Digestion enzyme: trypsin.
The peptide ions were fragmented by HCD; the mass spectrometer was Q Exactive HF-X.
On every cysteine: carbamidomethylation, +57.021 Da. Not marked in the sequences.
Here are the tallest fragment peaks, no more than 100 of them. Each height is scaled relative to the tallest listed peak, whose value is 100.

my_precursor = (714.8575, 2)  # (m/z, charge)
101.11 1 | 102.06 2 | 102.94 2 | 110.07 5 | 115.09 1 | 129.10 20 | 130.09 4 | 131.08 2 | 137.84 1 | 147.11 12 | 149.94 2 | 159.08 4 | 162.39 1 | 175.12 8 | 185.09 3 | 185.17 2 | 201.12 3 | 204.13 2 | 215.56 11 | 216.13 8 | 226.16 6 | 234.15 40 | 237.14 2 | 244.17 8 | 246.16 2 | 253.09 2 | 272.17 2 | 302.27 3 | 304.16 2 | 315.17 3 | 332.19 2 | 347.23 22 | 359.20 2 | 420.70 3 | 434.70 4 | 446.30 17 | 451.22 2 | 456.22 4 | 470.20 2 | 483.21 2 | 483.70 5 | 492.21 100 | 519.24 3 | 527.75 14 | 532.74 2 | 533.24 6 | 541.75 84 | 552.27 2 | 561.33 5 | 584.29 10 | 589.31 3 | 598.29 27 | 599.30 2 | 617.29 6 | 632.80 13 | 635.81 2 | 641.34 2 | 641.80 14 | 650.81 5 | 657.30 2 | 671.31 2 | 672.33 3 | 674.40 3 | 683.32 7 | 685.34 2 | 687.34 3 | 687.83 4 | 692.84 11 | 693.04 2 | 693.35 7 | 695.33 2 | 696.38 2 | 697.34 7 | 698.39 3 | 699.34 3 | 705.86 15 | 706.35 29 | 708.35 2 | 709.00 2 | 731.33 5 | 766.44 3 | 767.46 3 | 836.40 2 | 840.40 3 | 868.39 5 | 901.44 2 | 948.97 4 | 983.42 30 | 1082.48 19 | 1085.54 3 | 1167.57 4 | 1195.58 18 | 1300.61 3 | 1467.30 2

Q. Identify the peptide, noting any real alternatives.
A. TTREENHDVISK
Chance of being right: 0.99

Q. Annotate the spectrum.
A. immonium K at 101.11, immonium E at 102.06, immonium H at 110.07, y1-H2O at 129.10, y1-NH3 at 130.09, y1 at 147.11, b2-H2O at 185.09, int IS at 201.12, y2-H2O at 216.13, y2 at 234.15, int HD at 253.09, y3 at 347.23, b7²⁺ at 434.70, y4 at 446.30, b8-H2O²⁺ at 483.21, b8-NH3²⁺ at 483.70, b8²⁺ at 492.21, b9-H2O²⁺ at 532.74, b9-NH3²⁺ at 533.24, b9²⁺ at 541.75, y5 at 561.33, b10²⁺ at 598.29, b5 at 617.29, b11-H2O²⁺ at 632.80, b11²⁺ at 641.80, y6 at 698.39, parent-H2O²⁺ at 705.86, parent-NH3²⁺ at 706.35, b6 at 731.33, a7 at 840.40, b7 at 868.39, b8 at 983.42, b9 at 1082.48, a10 at 1167.57, b10 at 1195.58